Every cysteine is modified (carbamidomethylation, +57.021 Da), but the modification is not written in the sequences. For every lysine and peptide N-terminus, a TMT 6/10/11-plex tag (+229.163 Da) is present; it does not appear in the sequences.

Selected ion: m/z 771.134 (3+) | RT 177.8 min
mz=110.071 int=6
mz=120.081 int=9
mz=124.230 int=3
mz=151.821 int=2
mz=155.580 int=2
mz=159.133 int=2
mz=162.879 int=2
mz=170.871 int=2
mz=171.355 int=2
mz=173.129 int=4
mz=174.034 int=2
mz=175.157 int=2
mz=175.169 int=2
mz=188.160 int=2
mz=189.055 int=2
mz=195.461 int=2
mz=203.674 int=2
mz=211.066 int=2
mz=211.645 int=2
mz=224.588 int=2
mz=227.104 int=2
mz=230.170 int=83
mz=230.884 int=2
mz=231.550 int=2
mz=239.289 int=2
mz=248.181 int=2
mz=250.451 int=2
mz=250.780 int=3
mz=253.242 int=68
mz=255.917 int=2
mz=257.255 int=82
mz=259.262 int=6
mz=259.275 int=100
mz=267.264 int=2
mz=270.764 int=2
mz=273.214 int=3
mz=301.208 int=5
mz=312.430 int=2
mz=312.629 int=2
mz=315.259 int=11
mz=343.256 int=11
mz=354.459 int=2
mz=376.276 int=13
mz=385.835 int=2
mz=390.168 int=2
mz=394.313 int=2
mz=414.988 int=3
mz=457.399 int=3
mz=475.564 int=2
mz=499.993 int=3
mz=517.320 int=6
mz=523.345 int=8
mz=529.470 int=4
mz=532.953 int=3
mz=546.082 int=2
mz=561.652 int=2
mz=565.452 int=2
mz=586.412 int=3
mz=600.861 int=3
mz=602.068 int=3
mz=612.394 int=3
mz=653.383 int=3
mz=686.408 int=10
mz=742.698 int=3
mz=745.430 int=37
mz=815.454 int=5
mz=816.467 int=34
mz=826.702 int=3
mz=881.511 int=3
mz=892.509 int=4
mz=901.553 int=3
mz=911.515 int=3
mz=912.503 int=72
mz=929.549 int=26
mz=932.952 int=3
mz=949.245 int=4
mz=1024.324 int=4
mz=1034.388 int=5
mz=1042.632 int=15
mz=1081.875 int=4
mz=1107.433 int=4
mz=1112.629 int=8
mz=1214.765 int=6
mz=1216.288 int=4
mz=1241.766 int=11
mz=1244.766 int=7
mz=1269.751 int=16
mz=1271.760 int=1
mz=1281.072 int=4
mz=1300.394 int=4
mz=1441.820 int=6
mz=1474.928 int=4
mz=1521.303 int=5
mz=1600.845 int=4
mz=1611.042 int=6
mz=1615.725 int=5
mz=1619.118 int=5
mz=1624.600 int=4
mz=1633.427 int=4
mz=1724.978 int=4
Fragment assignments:
ion	m/z
imm(F)	120.081
whole tag	230.170
a1	315.259
b1	343.256
y1	376.276
int. PEY	390.168
b3	517.320
y2	523.345
b4-18	612.394
y3	686.408
b5	745.430
y4	815.454
b6	816.467
a7	901.553
y5	912.503
b7	929.549
b8	1042.632
y6	1269.751
Candidates, best first:
1. LSSIDALIKPEYFK (99%)
PTMs: only the fixed ones | Elemental formula: C101[13C]12H182N19[15N]3O28 | Theoretical neutral mass: 2310.3808 Da | Share of listed intensity explained: 42% | Bonds covered: 11 of 13 | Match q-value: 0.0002 | Order taken from the database: I4-D5

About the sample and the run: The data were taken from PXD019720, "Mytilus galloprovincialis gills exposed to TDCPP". This one is from Mytilus galloprovincialis. Experimental condition: run type: fraction series; material: gills; mixed conditions: control, solvent control (acetone) and TDCPP 10 µg/L at 7 and 28 days; extract: high pH reversed-phase peptide fraction; fraction: fraction 7. Peptides were generated by digestion with trypsin. Source instrument: LTQ Orbitrap Elite.